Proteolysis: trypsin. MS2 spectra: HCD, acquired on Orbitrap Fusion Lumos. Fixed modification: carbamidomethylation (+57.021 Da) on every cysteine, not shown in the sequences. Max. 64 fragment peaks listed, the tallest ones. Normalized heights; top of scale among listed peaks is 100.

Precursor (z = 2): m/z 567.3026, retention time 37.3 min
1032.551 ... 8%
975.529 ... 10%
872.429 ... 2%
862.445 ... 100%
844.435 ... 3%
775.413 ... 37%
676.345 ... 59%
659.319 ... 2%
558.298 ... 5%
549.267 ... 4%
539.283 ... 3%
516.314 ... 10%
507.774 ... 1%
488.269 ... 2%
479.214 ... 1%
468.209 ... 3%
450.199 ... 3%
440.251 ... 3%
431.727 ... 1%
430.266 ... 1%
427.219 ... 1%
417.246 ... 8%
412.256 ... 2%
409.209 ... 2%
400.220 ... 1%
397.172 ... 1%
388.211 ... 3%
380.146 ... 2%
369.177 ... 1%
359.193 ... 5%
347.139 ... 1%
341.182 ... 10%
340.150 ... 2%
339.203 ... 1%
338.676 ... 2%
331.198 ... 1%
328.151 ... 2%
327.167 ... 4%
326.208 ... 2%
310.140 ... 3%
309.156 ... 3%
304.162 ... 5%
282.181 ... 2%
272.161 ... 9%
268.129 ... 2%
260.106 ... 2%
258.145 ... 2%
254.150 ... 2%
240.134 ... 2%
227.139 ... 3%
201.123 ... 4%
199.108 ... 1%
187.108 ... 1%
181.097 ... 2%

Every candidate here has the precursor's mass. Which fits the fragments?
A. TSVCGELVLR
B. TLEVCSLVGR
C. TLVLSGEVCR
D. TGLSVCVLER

Pick D, TGLSVCVLER. Per candidate, the matched b and y ions number 1 for A, 1 for B, 1 for C and 14 for D.

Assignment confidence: confident
Peak assignments: 862.445 = y7 | 676.345 = y5 | 775.413 = y6 | 516.314 = y4 | 975.529 = y8 | 341.182 = b4-H2O | 272.161 = b3 | 417.246 = y3 | 1032.551 = y9 | 304.162 = y2 | 558.298 = prec-H2O++ | 359.193 = b4 | 201.123 = internal LS | 844.435 = y7-H2O | 440.251 = b5-H2O | 388.211 = y6++ | 338.676 = y5++ | 258.145 = internal GLS | 260.106 = internal VC | 659.319 = y5-NH3 | 240.134 = internal GLS-H2O | 254.150 = b3-H2O | 488.269 = y8++ | 187.108 = internal SV | 507.774 = y9-H2O++ | 400.220 = y3-NH3 | 347.139 = internal SVC | 331.198 = a4 | 431.727 = y7++